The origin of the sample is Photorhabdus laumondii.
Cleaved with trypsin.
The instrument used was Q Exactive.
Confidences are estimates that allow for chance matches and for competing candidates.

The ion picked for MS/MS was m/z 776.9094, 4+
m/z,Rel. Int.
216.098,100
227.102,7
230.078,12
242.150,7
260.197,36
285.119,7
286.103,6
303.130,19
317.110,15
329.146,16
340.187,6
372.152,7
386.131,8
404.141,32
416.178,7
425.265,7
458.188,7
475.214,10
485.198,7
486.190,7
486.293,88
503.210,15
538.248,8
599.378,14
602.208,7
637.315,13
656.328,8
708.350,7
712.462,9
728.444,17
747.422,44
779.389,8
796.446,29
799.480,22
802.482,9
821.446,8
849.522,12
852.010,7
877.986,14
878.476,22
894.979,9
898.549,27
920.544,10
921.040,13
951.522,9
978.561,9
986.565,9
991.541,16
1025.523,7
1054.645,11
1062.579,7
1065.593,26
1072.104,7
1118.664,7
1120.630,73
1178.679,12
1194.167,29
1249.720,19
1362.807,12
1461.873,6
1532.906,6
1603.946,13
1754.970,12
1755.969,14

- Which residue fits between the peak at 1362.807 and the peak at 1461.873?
  Spacing 99.066 -> valine (V), residue mass 99.068.

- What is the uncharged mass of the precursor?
  Multiplying (m/z − 1.00728) by 4 gives a neutral mass of 3103.608 Da.

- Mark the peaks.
  y2 +LK 260.197 | y4 +PE 486.293 | y5 +I 599.378 | y6 +L 712.462 | y7 +H 849.522 | y7++ 425.265 | y8 +E 978.561 | y9 +S 1065.593 | y10 +L 1178.679 | y11 +A 1249.720 | y12 +I 1362.807 | y13 +V 1461.873 | y14 +A 1532.906 | y15 +A 1603.946 | y15++ 802.482 | y16++ +V 852.010 | y17++ +H 920.544 | y20++ +TAM 1072.104 | y21++ +P 1120.630 | y21+++ 747.422 | y22++ +F 1194.167 | y22+++ 796.446 | b2 +SQ 216.098 | b3 +S 303.130 | b3-H2O 285.119 | b3-NH3 286.103 | b4-H2O 372.152 | b5-H2O 486.190 | b6-NH3 602.208 | int PE 227.102 | int ND 230.078 | int VAA 242.150 | int SND 317.110 | int NDV 329.146 | int IPE 340.187 | int SSND 404.141 | int SNDV 416.178 | int PTAMH 538.248 | int PTAMHV 637.315 | y17++ isotope 921.040

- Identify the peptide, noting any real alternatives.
    SQSSNDVFPTAMHVAAVIALSEHLIPELK (0.99)

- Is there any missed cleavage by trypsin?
  No site was missed.